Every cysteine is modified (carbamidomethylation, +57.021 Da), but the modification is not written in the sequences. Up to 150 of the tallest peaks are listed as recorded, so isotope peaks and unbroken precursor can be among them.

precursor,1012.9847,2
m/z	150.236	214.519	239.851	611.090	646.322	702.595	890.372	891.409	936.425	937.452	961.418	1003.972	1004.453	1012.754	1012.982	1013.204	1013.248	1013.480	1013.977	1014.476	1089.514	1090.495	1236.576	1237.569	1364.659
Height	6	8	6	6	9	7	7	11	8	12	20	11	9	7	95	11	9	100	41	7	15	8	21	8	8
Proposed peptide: MLSEAEKFKAEDEAEAAR
Conf.: 0.90
Close rivals: none found
Modified residues: none
Monoisotopic mass: 2023.9521 Da
Precursor error: +1.4 ppm
Share of listed intensity explained: 78%
Bond coverage: 6 of 17
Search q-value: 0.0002
Source protein: Endoplasmic reticulum chaperone BIP (ASPBRDRAFT_54786, A0A1L9UND1)
Location: 516-533
Organism: Aspergillus brasiliensis
Measured neutral mass: 2023.955 Da
Order not fixed by the main ion series: M1-E6, E11-D12, E13-R18
Matched peaks: 646.322 (y6+), 890.372 (y8+), 961.418 (y9+), 1003.972 (p-H2O++), 1004.453 (p-NH3++), 1012.982 (p++), 1013.480 (p++ 13C), 1013.977 (p++ 13C2), 1014.476 (p++ 13C3), 1089.514 (y10+), 1236.576 (y11+), 1237.569 (y11+ 13C), 1364.659 (y12+)

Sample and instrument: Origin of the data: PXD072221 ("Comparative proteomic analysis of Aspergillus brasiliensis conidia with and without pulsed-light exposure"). The sample derives from Aspergillus brasiliensis CBS 101740. Experimental condition: strain: CBS 101740; material: conidia; treatment: pulsed light; dose: 1.24 J/cm2. The proteins were cleaved with trypsin. Recorded on Q Exactive HF.